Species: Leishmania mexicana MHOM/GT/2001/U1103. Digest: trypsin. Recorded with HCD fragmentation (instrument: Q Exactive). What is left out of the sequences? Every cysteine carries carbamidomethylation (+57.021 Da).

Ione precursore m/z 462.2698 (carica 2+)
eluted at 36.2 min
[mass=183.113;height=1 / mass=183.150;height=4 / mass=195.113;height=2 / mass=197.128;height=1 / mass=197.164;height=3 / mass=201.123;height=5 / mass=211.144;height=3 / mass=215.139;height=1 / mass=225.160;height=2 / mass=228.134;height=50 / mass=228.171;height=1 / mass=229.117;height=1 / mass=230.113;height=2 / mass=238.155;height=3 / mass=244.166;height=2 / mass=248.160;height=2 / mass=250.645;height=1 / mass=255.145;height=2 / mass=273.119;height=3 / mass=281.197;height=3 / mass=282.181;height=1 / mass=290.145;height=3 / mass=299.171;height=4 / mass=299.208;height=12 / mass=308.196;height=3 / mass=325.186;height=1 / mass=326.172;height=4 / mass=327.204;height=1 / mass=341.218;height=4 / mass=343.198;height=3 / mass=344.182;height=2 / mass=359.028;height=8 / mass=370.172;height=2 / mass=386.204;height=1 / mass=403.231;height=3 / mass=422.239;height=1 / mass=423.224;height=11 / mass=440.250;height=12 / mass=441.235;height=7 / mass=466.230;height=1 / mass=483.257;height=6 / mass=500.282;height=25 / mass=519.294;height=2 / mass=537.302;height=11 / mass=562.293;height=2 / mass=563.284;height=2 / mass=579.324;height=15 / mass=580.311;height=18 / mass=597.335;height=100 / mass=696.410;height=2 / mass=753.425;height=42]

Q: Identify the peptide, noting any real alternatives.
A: AVGVPPLDR (firm, 99%)

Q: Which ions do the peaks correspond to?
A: 183.150 internal PL-CO, 195.113 internal PP, 197.128 internal VP, 201.123 internal LD-CO, 211.144 internal PL, 228.134 b3+, 229.117 internal LD, 250.645 y4++, 273.119 y2-NH3+, 290.145 y2+, 299.171 y5++, 299.208 a4+, 308.196 internal PPL, 326.172 internal PLD, 327.204 b4+, 386.204 y3-NH3+, 403.231 y3+, 423.224 internal PPLD, 483.257 y4-NH3+, 500.282 y4+, 579.324 y5-H2O+, 580.311 y5-NH3+, 597.335 y5+, 696.410 y6+, 753.425 y7+

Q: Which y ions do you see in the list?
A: y2, y3, y4, y5, y6 and y7.